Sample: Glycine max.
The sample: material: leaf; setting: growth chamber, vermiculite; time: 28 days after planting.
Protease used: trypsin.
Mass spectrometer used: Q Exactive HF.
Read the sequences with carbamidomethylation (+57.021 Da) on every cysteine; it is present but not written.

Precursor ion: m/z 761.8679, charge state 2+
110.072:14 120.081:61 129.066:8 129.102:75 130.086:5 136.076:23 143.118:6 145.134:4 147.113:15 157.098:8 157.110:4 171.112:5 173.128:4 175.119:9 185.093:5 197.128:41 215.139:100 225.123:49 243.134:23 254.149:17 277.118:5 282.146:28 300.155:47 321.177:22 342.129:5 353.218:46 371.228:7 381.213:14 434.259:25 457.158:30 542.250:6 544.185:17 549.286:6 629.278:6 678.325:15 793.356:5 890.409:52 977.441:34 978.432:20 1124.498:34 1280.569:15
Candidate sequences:
  EIGVFSPDEDISSK (confidence 0.99)
Mods: none; Error: +0.9 ppm; Cleavages seen: 11 of 13; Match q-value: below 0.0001; Measured neutral mass: 1521.721 Da
Peak identities: 120.081 is F immonium; 129.102 is y1-H2O; 130.086 is y1-NH3; 143.118 is internal IG-CO; 147.113 is y1; 157.098 is internal GV; 171.112 is internal IG; 185.093 is internal SP; 215.139 is a2; 225.123 is b2-H2O; 243.134 is b2; 282.146 is b3-H2O; 300.155 is b3; 321.177 is y3; 342.129 is internal PDE; 381.213 is b4-H2O; 434.259 is y4; 457.158 is internal PDED; 549.286 is y5; 678.325 is y6; 793.356 is y7; 890.409 is y8; 977.441 is y9; 1124.498 is y10